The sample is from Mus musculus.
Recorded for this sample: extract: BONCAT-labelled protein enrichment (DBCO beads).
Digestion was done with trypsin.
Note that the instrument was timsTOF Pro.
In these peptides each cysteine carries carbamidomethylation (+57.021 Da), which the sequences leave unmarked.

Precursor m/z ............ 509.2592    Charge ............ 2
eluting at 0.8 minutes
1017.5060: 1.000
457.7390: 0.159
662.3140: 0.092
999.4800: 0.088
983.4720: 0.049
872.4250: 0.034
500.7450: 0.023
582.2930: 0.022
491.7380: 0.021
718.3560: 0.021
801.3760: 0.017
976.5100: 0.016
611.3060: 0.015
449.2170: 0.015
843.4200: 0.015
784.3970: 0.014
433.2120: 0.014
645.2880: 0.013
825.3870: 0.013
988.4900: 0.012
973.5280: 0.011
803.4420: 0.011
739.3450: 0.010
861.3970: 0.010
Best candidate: QARPESSSR, 90%
Mods: none
Elemental formula: C39H68N16O16
Bond coverage: 2 of 8
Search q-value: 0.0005
Protein: Immunoglobulin-like domain-containing receptor 2 (Ildr2, B5TVM2)
Location: 551-559
Organism: Mus musculus
Residues whose order the peaks leave open: Q1-R3, P4-E5, S6-R9
Fragment assignments: 662.3140 y6, 582.2930 b5, 645.2880 y6-NH3, 801.3760 y7-NH3, 872.4250 y8-NH3, 739.3450 b7-NH3, 825.3870 b8-H2O, 500.7450 p-NH3 2+, 1017.5060 p